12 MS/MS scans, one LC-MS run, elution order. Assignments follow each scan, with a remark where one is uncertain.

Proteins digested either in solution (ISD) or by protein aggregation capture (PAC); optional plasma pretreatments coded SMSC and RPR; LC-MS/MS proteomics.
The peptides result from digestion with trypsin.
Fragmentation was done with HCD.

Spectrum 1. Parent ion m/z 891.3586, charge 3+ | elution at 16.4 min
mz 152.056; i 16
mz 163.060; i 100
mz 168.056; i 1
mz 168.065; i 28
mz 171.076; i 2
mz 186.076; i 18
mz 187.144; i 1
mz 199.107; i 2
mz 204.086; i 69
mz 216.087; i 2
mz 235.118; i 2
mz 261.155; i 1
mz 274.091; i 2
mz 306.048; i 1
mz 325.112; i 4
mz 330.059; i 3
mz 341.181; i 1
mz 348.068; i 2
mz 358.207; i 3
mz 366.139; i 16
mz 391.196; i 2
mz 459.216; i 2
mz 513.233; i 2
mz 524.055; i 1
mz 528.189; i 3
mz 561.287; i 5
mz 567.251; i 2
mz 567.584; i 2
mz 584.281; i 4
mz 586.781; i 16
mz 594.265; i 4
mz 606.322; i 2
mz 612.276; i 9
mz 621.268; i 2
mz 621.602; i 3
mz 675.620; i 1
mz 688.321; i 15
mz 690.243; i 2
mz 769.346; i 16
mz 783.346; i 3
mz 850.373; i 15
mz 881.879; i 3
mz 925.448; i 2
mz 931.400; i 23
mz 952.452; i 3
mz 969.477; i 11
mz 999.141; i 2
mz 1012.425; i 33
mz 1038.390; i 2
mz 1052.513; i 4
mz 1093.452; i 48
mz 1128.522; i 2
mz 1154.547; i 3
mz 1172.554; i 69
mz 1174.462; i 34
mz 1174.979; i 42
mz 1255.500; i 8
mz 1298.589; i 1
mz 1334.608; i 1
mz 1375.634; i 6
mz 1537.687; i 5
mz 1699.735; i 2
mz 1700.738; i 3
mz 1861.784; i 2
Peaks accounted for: 168.07 HexNAc-2H2O oxonium; 186.08 HexNAc-H2O oxonium; 199.11 b2; 204.09 HexNAc oxonium; 235.12 int HP; 261.16 y2; 341.18 y3-NH3; 358.21 y3; 366.14 HexHexNAc oxonium; 459.22 Y2^3; 513.23 Y3^3; 528.19 Hex2HexNAc oxonium; 567.25 Y4^3; 567.58 Y4^3 M+1; 584.28 a5; 586.78 Y1^2; 594.27 b5-H2O; 612.28 b5; 621.27 Y5^3; 621.60 Y5^3 M+1; 688.32 Y2^2; 769.35 Y3^2; 850.37 Y4^2; 931.40 Y5^2; 969.48 Y0; 1172.55 Y1; 1375.63 Y2; 1537.69 Y3; 1699.74 Y4; 1700.74 Y4 M+1; 1861.78 Y5
Possible identities:
1. TPEFHPNK, glycosylated (about 1703 Da of glycan, composition uncertain) (0.90)

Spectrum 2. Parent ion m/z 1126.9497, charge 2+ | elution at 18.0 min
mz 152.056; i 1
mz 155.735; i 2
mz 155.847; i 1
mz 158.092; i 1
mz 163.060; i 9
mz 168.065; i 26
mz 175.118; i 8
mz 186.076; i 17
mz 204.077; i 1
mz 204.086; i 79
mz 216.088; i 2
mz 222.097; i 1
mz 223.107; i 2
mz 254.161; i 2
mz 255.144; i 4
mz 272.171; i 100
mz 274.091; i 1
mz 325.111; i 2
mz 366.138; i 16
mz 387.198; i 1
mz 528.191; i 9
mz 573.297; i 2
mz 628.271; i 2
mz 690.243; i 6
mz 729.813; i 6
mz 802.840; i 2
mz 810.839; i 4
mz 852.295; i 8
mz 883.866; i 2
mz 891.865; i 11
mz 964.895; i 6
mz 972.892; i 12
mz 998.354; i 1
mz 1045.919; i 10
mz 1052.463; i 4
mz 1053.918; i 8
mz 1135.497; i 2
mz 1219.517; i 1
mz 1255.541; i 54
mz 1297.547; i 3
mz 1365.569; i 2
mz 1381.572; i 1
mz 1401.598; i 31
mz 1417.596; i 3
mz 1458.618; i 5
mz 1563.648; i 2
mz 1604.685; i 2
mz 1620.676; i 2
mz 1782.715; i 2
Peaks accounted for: 158.09 y1-NH3; 168.07 HexNAc-2H2O oxonium; 175.12 y1; 186.08 HexNAc-H2O oxonium; 204.09 HexNAc oxonium; 223.11 a2; 254.16 y2-H2O; 255.14 y2-NH3; 272.17 y2; 366.14 HexHexNAc oxonium; 387.20 y3; 528.19 Hex2HexNAc oxonium; 573.30 y5; 628.27 Y1^2; 729.81 Y2^2; 802.84 Y2+Fuc^2; 810.84 Y3^2; 891.87 Y4^2; 972.89 Y5^2; 1052.46 Y0; 1255.54 Y1; 1401.60 Y1+Fuc; 1458.62 Y2; 1604.69 Y2+Fuc; 1620.68 Y3; 1782.72 Y4
Possible identities:
1. SYN[Glycan:HexNAc2Hex4Fuc1]DSVDPR (0.90)
Molecular formula: C89H141N15O52; Intensity explained: 84%; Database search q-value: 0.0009

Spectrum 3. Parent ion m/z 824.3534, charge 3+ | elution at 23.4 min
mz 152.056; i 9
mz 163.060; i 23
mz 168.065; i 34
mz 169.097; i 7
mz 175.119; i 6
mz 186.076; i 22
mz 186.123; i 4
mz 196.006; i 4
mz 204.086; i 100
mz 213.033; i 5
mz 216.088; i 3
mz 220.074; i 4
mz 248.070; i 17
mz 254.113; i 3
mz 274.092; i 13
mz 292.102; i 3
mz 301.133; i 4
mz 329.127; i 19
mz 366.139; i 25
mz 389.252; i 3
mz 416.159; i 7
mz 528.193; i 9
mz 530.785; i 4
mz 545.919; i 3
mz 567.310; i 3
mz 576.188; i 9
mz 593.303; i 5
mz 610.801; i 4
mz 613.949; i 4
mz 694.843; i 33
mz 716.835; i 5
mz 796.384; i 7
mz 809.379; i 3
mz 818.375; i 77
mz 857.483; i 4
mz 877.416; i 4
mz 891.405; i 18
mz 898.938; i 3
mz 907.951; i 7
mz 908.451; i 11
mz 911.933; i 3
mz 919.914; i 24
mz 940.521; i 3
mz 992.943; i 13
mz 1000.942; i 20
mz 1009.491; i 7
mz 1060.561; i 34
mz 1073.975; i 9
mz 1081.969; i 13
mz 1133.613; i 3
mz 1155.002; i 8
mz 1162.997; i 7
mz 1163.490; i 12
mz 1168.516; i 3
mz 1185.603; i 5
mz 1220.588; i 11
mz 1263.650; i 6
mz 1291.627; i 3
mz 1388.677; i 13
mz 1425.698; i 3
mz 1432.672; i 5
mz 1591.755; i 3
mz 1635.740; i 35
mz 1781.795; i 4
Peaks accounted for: 168.07 HexNAc-2H2O oxonium; 169.10 int PA; 175.12 y1; 186.08 HexNAc-H2O oxonium; 186.12 y3-H2O^2; 204.09 HexNAc oxonium; 220.07 a2; 248.07 b2; 329.13 int C[Carbamidomethyl]PA; 366.14 HexHexNAc oxonium; 389.25 y3; 416.16 b4; 528.19 Hex2HexNAc oxonium; 545.92 Y1^3; 576.19 b5; 593.30 y11^2; 716.84 Y0^2; 818.38 Y1^2; 857.48 y8; 891.41 Y1+Fuc^2; 919.91 Y2^2; 992.94 Y2+Fuc^2; 1000.94 Y3^2; 1081.97 Y4^2; 1163.00 Y5^2; 1163.49 Y5^2 M+1; 1185.60 y11; 1432.67 Y0; 1635.74 Y1; 1781.80 Y1+Fuc
Possible identities:
1. SC[Carbamidomethyl]PAC[Carbamidomethyl]PGSNITIR, glycosylated (about 1038 Da of glycan, composition uncertain) (0.90)

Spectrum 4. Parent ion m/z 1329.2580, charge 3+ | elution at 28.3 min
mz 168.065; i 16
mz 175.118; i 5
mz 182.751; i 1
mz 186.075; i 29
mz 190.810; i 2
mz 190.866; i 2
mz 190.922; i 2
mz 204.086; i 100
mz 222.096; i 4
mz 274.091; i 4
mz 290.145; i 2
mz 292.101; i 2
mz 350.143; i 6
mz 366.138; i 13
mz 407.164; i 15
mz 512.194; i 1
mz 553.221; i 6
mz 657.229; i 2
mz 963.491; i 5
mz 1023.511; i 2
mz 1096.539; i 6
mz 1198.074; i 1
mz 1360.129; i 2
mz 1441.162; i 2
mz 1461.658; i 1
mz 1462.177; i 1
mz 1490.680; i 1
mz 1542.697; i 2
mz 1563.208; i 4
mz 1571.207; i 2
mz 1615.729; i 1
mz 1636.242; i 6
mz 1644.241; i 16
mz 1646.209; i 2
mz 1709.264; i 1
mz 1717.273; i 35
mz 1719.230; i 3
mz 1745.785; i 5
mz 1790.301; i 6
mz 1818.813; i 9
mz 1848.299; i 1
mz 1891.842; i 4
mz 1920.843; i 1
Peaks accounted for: none made
Possible identities: unassigned

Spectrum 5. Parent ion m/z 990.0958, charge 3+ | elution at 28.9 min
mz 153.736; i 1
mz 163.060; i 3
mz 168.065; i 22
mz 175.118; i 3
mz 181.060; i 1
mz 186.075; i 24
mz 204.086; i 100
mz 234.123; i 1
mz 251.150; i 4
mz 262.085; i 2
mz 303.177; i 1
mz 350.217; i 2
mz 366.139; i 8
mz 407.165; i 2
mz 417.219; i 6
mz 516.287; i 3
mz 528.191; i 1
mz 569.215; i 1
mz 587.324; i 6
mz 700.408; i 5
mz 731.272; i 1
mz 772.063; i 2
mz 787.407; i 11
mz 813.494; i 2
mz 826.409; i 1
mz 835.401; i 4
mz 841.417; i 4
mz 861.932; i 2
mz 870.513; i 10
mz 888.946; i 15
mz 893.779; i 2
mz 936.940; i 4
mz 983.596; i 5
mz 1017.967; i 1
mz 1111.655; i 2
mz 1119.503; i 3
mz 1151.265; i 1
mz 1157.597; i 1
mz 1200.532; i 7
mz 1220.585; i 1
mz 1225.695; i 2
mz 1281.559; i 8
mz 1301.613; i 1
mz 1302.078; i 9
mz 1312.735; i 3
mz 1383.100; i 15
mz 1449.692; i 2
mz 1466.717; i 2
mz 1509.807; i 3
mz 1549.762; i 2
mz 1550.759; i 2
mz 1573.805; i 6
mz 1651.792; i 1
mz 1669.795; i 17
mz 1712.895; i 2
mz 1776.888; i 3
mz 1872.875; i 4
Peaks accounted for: 168.07 HexNAc-2H2O oxonium; 175.12 y1; 186.08 HexNAc-H2O oxonium; 204.09 HexNAc oxonium; 251.15 b2; 350.22 b3; 366.14 HexHexNAc oxonium; 528.19 Hex2HexNAc oxonium; 835.40 Y1^2; 936.94 Y2^2; 1017.97 Y3^2; 1466.72 Y0; 1669.80 Y1; 1872.88 Y2
Possible identities:
1. LHVTLYN[Glycan:HexNAc5Hex3]C[Carbamidomethyl]SFGR (0.90)
Molecular formula: C123H194N24O58S; Intensity explained: 55%; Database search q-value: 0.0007

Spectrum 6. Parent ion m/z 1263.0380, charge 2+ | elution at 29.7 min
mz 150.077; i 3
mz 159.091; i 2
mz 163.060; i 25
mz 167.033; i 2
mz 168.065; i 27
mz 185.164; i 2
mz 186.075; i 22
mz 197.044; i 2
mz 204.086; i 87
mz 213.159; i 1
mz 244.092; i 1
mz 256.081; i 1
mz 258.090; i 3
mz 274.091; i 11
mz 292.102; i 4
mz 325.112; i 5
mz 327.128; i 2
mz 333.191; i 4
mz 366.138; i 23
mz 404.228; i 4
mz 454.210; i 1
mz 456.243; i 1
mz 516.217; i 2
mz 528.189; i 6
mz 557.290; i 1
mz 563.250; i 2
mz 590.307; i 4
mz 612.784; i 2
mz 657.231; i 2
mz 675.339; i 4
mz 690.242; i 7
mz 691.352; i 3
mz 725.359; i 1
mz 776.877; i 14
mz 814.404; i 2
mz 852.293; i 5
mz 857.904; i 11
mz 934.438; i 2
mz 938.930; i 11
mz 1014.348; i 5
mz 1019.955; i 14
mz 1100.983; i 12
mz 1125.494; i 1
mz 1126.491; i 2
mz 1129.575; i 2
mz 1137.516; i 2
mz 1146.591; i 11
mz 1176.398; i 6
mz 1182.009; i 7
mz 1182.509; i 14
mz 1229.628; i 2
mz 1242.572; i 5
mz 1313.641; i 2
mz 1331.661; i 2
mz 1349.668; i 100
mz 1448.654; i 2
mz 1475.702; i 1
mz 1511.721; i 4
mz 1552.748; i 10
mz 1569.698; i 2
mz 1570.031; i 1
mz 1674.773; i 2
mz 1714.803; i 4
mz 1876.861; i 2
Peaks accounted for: 159.09 imm W; 168.07 HexNAc-2H2O oxonium; 185.16 a2; 186.08 HexNAc-H2O oxonium; 204.09 HexNAc oxonium; 213.16 b2; 244.09 int NE; 333.19 y2; 366.14 HexHexNAc oxonium; 404.23 y3; 456.24 b4; 528.19 Hex2HexNAc oxonium; 557.29 b5; 590.31 y4; 675.34 Y1^2; 691.35 y5; 725.36 b6-H2O; 776.88 Y2^2; 814.40 b7; 857.90 Y3^2; 934.44 y7; 938.93 Y4^2; 1019.96 Y5^2; 1146.59 Y0; 1349.67 Y1; 1552.75 Y2; 1714.80 Y3; 1876.86 Y4
Possible identities:
1. VINETWAWK with an N-glycan of about 1378 Da, composition not settled (0.90)

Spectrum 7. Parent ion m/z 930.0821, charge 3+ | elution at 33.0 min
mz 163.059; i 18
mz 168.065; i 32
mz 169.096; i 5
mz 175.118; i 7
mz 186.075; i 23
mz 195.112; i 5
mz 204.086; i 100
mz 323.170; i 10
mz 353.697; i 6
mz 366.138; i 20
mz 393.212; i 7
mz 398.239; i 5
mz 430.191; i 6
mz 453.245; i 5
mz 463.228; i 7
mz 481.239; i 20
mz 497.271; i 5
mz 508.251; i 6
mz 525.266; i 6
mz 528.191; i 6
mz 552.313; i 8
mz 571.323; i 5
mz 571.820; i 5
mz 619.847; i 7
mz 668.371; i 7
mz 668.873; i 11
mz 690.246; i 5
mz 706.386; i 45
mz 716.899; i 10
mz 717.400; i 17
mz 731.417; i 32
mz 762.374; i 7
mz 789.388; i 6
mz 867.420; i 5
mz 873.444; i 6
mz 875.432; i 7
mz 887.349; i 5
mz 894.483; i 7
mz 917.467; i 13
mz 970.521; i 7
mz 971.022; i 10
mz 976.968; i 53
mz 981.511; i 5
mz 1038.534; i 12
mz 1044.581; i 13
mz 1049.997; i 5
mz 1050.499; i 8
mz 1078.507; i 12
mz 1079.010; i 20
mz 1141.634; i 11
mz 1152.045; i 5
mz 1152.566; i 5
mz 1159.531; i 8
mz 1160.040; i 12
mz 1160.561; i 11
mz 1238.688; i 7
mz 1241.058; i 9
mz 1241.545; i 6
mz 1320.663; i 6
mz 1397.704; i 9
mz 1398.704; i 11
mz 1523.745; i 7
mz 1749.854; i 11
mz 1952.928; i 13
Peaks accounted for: 168.07 HexNAc-2H2O oxonium; 169.10 int PA; 175.12 y1; 186.08 HexNAc-H2O oxonium; 204.09 HexNAc oxonium; 366.14 HexHexNAc oxonium; 430.19 b4; 528.19 Hex2HexNAc oxonium; 731.42 y6; 875.43 Y0^2; 894.48 y7; 976.97 Y1^2; 981.51 y8; 1038.53 y9; 1050.00 Y1+Fuc^2; 1050.50 Y1+Fuc^2 M+1; 1078.51 Y2^2; 1079.01 Y2^2 M+1; 1152.57 y10; 1159.53 Y3^2; 1160.04 Y3^2 M+1; 1320.66 y12; 1749.85 Y0; 1952.93 Y1
Possible identities:
1. SDLNPAN[Glycan:HexNAc2Hex3Fuc1]GSYPFQALR (0.90)
Molecular formula: C117H182N24O54; Intensity explained: 53%; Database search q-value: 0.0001

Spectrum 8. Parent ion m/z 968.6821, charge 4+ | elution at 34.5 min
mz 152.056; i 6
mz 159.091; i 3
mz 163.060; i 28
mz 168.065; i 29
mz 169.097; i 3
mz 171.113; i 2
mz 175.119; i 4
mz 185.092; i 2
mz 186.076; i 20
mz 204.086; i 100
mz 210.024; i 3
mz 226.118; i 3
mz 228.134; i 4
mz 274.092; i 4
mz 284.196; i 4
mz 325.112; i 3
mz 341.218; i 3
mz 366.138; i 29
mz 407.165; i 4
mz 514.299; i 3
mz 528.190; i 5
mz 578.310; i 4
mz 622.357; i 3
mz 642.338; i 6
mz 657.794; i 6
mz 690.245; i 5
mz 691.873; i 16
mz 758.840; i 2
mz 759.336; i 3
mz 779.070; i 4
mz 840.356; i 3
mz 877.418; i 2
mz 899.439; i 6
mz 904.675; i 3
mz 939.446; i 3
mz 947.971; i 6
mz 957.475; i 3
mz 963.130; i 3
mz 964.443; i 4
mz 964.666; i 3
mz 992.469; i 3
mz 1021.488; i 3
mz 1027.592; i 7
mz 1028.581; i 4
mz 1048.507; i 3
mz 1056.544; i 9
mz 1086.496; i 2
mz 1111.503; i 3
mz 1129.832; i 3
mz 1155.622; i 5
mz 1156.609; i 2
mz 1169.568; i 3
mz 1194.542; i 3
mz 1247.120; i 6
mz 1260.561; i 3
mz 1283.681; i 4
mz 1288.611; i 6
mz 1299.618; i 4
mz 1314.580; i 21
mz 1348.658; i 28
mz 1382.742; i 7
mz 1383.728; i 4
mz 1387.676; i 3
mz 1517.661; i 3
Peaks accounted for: 168.07 HexNAc-2H2O oxonium; 171.11 b2; 175.12 y1; 186.08 HexNAc-H2O oxonium; 204.09 HexNAc oxonium; 228.13 int VQ; 284.20 b3; 366.14 HexHexNAc oxonium; 528.19 Hex2HexNAc oxonium; 578.31 b12^2; 642.34 b13^2; 691.87 b14^2; 899.44 Y1^3; 957.48 b10; 1056.54 b11; 1111.50 y9; 1155.62 b12; 1247.12 Y0^2; 1283.68 b13; 1348.66 Y1^2; 1382.74 b14
Possible identities:
1. GLLYAASHSGVVQVPMAN[Glycan:HexNAc2Hex6]C[Carbamidomethyl]SLYR (0.90)
Molecular formula: C161H259N33O72S2; Intensity explained: 61%; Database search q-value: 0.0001

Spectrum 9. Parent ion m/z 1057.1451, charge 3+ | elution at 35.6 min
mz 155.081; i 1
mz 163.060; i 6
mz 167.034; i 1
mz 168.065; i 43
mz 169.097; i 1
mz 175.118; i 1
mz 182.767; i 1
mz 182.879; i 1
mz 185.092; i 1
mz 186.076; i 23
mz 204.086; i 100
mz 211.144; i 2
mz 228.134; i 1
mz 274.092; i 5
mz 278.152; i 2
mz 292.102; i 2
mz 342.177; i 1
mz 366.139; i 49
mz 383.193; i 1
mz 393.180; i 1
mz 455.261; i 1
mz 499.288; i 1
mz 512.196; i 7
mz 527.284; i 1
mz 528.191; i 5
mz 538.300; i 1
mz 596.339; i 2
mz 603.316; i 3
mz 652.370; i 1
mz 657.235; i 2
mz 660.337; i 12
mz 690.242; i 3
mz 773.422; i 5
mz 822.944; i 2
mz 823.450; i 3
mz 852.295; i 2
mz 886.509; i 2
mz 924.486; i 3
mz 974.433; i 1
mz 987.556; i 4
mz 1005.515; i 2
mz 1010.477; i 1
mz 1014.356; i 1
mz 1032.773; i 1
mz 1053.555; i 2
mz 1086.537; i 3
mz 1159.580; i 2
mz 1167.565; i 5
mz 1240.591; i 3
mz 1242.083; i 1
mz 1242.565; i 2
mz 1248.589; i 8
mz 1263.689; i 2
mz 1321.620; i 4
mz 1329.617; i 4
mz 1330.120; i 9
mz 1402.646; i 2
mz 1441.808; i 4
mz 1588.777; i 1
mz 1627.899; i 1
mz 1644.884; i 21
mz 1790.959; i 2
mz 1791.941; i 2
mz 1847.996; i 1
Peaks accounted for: 155.08 int GP; 168.07 HexNAc-2H2O oxonium; 186.08 HexNAc-H2O oxonium; 204.09 HexNAc oxonium; 211.14 int PL; 228.13 b2; 278.15 y2; 342.18 b3; 366.14 HexHexNAc oxonium; 383.19 int GPLD; 393.18 y3; 455.26 b4; 512.20 HexHexNAcFuc oxonium; 528.19 Hex2HexNAc oxonium; 538.30 b5-H2O; 603.32 y5; 652.37 b6-NH3; 660.34 y6; 773.42 y7; 822.94 Y1^2; 823.45 Y1^2 M+1; 886.51 y8; 924.49 Y2^2; 987.56 y9; 1005.52 Y3^2; 1086.54 Y4^2; 1167.57 Y5^2; 1441.81 Y0; 1644.88 Y1
Possible identities:
1. LNNITIIGPLDMK carrying about 1728 Da of N-glycan of unsettled composition (0.90)

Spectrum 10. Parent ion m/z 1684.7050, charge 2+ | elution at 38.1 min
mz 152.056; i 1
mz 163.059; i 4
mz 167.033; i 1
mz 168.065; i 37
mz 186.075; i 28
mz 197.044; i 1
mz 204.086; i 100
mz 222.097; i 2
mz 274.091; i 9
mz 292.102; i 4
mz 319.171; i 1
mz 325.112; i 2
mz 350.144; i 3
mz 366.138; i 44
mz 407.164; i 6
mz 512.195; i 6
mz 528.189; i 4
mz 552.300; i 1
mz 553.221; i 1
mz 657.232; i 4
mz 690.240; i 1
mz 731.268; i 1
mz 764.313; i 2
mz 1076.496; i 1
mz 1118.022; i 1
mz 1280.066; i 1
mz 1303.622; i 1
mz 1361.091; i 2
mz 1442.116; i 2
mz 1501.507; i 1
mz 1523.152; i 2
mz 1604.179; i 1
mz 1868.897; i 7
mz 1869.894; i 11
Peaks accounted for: none made
Possible identities: no peptide assigned

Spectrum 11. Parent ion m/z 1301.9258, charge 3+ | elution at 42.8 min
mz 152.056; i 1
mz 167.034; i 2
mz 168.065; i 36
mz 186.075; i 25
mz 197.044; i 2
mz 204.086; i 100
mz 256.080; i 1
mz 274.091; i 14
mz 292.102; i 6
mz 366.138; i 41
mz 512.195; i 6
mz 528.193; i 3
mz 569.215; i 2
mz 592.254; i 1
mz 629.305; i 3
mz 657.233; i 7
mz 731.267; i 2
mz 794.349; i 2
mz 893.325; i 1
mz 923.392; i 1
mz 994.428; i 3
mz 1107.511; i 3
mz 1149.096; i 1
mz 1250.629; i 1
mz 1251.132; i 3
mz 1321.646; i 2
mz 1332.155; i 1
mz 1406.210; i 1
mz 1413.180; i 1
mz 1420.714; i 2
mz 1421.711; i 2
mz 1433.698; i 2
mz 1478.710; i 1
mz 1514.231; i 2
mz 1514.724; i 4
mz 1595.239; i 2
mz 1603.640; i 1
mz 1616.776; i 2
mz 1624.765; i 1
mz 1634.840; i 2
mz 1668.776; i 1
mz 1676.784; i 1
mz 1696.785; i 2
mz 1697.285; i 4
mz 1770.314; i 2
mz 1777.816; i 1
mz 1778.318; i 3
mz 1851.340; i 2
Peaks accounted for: 168.07 HexNAc-2H2O oxonium; 186.08 HexNAc-H2O oxonium; 204.09 HexNAc oxonium; 366.14 HexHexNAc oxonium; 512.20 HexHexNAcFuc oxonium; 528.19 Hex2HexNAc oxonium; 592.25 y5; 794.35 y7; 923.39 y8; 994.43 y9; 1107.51 y10; 1149.10 Y1^2; 1250.63 Y2^2; 1251.13 Y2^2 M+1; 1321.65 y12; 1420.71 y13; 1421.71 y13 M+1; 1634.84 y15
Possible identities:
1. FVNVTIVTILAETTSDNEK with an N-glycan of about 1810 Da, composition not settled (0.90)

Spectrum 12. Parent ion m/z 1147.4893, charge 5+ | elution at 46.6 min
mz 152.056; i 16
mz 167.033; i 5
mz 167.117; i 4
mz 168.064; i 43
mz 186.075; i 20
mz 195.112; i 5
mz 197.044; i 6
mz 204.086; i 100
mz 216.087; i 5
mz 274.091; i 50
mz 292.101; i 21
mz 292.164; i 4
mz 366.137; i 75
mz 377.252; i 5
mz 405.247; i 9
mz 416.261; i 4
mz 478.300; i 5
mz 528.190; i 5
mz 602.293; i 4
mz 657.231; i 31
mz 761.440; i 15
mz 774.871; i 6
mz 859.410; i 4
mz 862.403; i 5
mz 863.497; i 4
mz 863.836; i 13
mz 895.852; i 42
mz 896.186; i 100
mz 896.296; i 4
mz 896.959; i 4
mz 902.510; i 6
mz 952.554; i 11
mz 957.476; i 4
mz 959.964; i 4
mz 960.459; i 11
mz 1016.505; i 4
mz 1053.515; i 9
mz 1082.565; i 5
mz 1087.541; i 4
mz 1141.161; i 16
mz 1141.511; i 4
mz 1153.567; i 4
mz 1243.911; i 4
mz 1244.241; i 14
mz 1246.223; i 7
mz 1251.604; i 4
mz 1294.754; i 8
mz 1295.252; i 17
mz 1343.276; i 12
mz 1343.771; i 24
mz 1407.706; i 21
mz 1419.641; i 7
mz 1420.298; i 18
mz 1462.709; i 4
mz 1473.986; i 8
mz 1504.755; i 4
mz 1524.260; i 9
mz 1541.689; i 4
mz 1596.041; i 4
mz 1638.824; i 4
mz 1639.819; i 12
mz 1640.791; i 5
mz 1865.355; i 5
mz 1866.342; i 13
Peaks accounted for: none made
Possible identities: unidentified